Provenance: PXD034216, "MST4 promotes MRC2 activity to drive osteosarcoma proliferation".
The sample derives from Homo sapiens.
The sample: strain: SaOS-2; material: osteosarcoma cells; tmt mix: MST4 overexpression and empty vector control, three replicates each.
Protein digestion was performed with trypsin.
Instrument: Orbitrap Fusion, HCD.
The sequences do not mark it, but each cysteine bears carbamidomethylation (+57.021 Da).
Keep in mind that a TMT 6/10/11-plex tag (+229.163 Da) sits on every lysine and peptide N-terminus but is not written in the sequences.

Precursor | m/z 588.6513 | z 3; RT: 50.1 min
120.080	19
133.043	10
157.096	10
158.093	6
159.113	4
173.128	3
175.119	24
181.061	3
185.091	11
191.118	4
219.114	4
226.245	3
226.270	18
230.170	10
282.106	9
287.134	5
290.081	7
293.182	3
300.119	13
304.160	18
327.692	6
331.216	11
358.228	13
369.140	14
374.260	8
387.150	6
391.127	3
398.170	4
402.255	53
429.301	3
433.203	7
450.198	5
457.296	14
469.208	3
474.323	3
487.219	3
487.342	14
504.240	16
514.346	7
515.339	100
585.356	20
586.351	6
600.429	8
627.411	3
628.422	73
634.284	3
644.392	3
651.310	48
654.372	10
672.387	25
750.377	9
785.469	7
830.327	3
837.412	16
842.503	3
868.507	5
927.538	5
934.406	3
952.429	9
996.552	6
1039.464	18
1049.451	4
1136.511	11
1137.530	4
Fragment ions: 175.12: y1 +R, 304.16: y2 +E, 433.20: y3 +E, 504.24: y4 +A, 651.31: y5 +F, 750.38: y6 +V, 837.41: y7 +S, 952.43: y8 +D, 1039.46: y9 +S, 1136.51: y10 +P, 331.22: b1 +T, 402.26: b2 +A, 515.34: b3 +L, 628.42: b4 +L, 927.54: b7 +PSD, 158.09: y1-NH3, 287.13: y2-NH3, 487.22: y4-NH3, 634.28: y5-NH3, 996.55: b8-H2O, 374.26: a2, 487.34: a3, 600.43: a4, 157.10: PS-CO internal, 185.09: PS internal, 191.12: FA-CO internal, 219.11: FA internal, 282.11: PSD-H2O internal, 300.12: PSD internal, 387.15: PSDS internal, 120.08: imm. F, 230.17: intact tag
Proposed sequence: TALLPSDSVFAEER
Confidence in the match: 0.99
Other possibilities: nothing close
Elemental formula: C75[13C]4H127N18[15N]O26
Calculated monoisotopic mass: 1762.9304 Da
Precursor mass error: +0.9 ppm
Bonds covered: 13 of 13
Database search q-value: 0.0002
Protein match: Zinc finger protein 638 (ZNF638, Q14966)
Taxon: Homo sapiens